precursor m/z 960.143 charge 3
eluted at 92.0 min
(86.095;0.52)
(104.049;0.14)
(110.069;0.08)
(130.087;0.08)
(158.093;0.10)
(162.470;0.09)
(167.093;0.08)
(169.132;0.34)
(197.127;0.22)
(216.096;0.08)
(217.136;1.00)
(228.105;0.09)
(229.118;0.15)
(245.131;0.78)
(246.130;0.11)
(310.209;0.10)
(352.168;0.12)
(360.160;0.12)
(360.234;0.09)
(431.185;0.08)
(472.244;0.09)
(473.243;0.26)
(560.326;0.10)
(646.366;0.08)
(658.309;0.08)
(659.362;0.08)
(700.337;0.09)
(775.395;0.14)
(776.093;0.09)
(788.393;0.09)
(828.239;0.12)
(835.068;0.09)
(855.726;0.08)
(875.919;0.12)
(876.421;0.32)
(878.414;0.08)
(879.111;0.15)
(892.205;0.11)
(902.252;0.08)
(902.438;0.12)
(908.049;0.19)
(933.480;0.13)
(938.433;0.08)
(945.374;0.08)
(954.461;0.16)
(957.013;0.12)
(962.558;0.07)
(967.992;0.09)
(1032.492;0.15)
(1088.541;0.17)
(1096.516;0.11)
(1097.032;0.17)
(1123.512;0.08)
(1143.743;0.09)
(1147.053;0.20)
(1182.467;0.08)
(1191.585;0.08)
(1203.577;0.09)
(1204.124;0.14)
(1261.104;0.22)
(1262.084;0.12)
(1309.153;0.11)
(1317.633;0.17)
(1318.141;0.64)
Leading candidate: IMIDLTQEAITGHTYDSLTESVVEGR
Certainty: very likely
Modifications: none | Elemental formula: C123H200N32O45S | Backbone bonds with an ion: 10 of 25 | Organism: Haloferax mediterranei | Observed mass: 2877.407 Da | Order not fixed by the main ion series: I1-M2, A9-I10, T11-Y15, D16-T19, E20-R26
Explained peaks: 86.10: Imm-L/I, 110.07: Imm-H, 158.09: y1-NH3, 217.14: a2, 229.12: internal ID, 245.13: b2, 360.16: internal MID, 472.24: internal LTQE, 473.24: b4, 775.40: y7, 875.92: y16^2, 954.46: parent-NH3^3, 967.99: y18^2, 1032.49: y19^2, 1096.52: y20^2, 1147.05: y21^2, 1191.59: y11, 1203.58: y22^2, 1261.10: y23^2, 1309.15: y24-NH3^2, 1317.63: y24^2

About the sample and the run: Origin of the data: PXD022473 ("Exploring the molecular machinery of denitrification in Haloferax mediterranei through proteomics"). The biological source of the sample is Haloferax mediterranei ATCC 33500. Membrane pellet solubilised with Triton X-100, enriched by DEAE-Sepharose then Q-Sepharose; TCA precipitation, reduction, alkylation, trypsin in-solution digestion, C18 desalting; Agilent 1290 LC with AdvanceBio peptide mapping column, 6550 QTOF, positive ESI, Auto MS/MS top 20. Recorded for this sample: strain: R-4 (ATCC 33500); material: membrane fraction (detergent micelles); genotype: wild type; treatment: anaerobic with 50 mM nitrate (denitrifying); time: 6 days anaerobic incubation; medium: 20% salt water with 0.5% yeast extract; extract: Triton X-100 solubilised membrane proteins; method: reversed-phase peptide LC, positive ESI QTOF, Auto MS/MS. Cleaved with trypsin. Fragmentation was carried out by CID.